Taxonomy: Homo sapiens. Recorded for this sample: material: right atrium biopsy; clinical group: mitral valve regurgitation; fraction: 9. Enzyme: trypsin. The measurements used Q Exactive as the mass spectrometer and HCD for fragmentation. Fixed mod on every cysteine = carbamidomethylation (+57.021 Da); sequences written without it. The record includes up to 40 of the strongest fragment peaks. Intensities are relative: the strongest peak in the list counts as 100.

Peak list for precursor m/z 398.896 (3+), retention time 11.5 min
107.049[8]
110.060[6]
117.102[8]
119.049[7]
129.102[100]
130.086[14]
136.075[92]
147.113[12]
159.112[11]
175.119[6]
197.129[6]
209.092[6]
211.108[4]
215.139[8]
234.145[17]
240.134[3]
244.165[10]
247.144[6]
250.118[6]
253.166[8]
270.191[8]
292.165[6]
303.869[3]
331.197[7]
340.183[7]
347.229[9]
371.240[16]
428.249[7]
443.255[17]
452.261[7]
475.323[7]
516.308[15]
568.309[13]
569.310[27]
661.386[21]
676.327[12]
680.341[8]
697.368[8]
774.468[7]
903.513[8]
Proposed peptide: YKELGEKLSK, probability 0.99
PTMs: none
Molecular formula: C54H91N13O17
Calculated mass: 1193.6656 Da
Explained intensity: 63%
Backbone bonds with an ion: 8 of 9
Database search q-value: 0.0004
Protein's organism: Homo sapiens
Neutral mass: 1193.666 Da
Fragment ions:
107.049[8] <n/a>
110.060[6] <n/a>
117.102[8] <n/a>
119.049[7] <n/a>
129.102[100] <y(1)-H2O>
130.086[14] <y(1)-NH3>
136.075[92] <imm(Y)>
147.113[12] <y(1)>
159.112[11] <n/a>
175.119[6] <n/a>
197.129[6] <n/a>
209.092[6] <n/a>
211.108[4] <b(3)^2>
215.139[8] <n/a>
234.145[17] <y(2)>
240.134[3] <n/a>
244.165[10] <n/a>
247.144[6] <n/a>
250.118[6] <n/a>
253.166[8] <n/a>
270.191[8] <n/a>
292.165[6] <b(2)>
303.869[3] <n/a>
331.197[7] <y(6)^2>
340.183[7] <n/a>
347.229[9] <y(3)>
371.240[16] <n/a>
428.249[7] <int. KELG>
443.255[17] <y(8)-H2O^2>
452.261[7] <y(8)^2>
475.323[7] <y(4)>
516.308[15] <y(9)^2>
568.309[13] <n/a>
569.310[27] <n/a>
661.386[21] <y(6)>
676.327[12] <n/a>
680.341[8] <n/a>
697.368[8] <n/a>
774.468[7] <y(7)>
903.513[8] <y(8)>